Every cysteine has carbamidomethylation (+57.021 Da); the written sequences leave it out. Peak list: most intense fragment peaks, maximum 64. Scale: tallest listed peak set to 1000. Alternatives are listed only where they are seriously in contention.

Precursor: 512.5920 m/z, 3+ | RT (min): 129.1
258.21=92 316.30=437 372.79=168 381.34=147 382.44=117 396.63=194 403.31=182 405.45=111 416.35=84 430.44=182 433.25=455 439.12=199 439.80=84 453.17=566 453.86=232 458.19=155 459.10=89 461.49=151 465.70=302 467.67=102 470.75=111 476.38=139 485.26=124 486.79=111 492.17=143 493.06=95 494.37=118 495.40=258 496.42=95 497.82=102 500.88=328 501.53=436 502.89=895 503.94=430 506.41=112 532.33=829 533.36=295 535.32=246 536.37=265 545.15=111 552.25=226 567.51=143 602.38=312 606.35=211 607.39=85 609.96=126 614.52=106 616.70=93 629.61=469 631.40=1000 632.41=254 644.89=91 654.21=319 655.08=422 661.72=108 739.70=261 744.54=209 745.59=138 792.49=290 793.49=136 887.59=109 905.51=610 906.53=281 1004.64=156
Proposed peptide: FGSGWAWLVVNN[Deamidated]GK
Chance of being right: 0.60
Runners-up: FGSGWAWLVVN[Deamidated]NGK (0.30)
The peaks do not settle the modification site.
Peak identities (best match):
mz,ion
631.40,y6
502.89,b9²⁺
532.33,y5
905.51,b8
453.17,b8²⁺
433.25,y4
316.30,y6²⁺
501.53,y9²⁺
465.70,y8²⁺
533.36,y5 iso1
792.49,b7
906.53,b8 iso1
632.41,y6 iso1
535.32,b5
606.35,b6
744.54,y7
372.79,y7²⁺
1004.64,b9
793.49,b7 iso1
607.39,b6 iso1

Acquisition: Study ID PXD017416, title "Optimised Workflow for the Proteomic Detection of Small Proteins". The sample was prepared from Bacillus subtilis subsp. subtilis str. 168. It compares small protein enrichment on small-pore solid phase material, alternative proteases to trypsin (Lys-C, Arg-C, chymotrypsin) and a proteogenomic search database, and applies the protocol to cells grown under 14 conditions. Sample details: strain: 168 trp+; material: cells; extract: trypsin digest; method: LTQ Orbitrap Elite, CID. Proteolytic enzyme: trypsin. The technique used to fragment the peptides was CID. The fragment scans are low resolution (about ±0.5 m/z).